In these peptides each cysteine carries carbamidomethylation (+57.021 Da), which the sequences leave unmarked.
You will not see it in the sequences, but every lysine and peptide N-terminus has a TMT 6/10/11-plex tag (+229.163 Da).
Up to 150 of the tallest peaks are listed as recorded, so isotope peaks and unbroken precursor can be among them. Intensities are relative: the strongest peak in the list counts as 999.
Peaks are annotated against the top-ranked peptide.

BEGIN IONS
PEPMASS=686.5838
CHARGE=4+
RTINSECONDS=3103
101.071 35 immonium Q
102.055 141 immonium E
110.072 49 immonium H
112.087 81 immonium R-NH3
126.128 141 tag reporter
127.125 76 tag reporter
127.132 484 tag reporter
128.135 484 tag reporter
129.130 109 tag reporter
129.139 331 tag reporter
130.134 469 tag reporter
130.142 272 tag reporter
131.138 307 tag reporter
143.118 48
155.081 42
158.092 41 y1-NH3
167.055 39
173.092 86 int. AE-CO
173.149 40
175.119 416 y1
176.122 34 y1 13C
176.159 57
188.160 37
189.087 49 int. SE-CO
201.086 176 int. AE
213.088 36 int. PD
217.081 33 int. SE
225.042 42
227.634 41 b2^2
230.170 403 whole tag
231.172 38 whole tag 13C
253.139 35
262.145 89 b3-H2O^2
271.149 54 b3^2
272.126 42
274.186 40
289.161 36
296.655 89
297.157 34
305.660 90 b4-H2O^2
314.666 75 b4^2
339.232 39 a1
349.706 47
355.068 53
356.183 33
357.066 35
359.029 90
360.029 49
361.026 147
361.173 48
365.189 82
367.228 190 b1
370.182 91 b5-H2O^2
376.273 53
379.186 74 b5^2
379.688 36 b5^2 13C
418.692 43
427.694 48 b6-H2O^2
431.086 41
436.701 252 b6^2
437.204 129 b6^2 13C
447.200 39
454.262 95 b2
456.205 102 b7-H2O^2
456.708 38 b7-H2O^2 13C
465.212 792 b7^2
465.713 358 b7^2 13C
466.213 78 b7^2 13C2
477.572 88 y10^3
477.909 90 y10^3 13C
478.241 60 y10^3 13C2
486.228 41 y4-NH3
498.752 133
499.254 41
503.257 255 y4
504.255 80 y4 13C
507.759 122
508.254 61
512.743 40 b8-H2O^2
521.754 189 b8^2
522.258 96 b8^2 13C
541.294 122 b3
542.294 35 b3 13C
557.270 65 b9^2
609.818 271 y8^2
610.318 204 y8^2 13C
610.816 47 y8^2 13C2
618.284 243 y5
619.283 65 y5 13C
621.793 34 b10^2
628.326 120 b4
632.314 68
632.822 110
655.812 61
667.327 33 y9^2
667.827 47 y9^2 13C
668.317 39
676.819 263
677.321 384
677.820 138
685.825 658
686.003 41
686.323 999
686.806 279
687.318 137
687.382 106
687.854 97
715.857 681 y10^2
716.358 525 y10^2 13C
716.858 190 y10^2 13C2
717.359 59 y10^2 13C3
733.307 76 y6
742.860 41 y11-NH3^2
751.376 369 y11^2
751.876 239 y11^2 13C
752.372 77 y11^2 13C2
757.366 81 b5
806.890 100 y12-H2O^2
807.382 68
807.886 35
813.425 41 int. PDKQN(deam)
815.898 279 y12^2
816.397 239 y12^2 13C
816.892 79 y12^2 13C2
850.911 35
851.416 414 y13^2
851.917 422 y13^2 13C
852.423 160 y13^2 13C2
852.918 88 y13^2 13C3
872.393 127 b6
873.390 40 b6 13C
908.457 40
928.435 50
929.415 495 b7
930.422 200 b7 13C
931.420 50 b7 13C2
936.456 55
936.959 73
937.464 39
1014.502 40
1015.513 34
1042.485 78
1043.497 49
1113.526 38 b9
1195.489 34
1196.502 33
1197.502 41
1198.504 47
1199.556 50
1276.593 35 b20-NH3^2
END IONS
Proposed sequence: HSSSEDGLAEAPDKQN(deam)DQAER
Assignment confidence: 95%
Molecular formula: C106[13C]8H181N31[15N]2O45
Calculated mass: 2742.3098 Da
Matched intensity: 71%
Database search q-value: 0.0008
Measured neutral mass: 2742.306 Da
Residues the ladder does not order: K14-Q15, Q18-E20

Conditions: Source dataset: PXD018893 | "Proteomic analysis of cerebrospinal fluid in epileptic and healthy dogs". Material from Canis lupus familiaris was analysed. Sample details: material: cerebrospinal fluid. Digest: trypsin. The mass spectrometer used for acquisition was Q Exactive Plus.